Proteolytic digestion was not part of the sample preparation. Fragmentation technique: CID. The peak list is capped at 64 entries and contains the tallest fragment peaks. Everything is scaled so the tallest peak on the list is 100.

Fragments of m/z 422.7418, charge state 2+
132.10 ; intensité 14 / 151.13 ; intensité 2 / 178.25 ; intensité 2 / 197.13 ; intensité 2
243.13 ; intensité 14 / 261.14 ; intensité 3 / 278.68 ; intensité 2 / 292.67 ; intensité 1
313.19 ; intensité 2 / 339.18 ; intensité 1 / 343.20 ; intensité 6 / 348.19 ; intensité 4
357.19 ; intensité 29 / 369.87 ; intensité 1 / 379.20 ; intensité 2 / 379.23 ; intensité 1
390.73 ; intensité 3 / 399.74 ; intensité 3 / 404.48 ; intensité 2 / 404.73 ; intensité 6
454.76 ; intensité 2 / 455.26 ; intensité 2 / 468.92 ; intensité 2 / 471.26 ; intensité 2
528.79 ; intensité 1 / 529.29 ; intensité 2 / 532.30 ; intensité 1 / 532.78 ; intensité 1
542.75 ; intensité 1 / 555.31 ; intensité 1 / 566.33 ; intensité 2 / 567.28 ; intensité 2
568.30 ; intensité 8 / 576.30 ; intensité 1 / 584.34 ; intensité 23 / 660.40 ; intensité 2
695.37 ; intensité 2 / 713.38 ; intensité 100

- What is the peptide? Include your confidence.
  #1 SPKASLEL (98%)

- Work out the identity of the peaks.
  b7 713.38, b7++ 357.19, b6 584.34, y2-H2O 243.13, y1 132.10, b7-H2O++ 348.19, y2 261.14, y6 660.40, b6-H2O 566.33, b5 471.26, b7-H2O 695.37, b3 313.19, y7++ 379.23, y5 532.30, b6++ 292.67

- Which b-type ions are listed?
  b3, b5, b6 and b7.

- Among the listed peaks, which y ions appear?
  y1, y2, y5, y6 and y7.

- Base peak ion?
  At m/z 713.38 the ion is b7, which denotes the first 7 residues (SPKASLE), charge 1+.

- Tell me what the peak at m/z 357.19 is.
  mz=357.19; ion=b7++; description=the first 7 residues (SPKASLE), charge 2+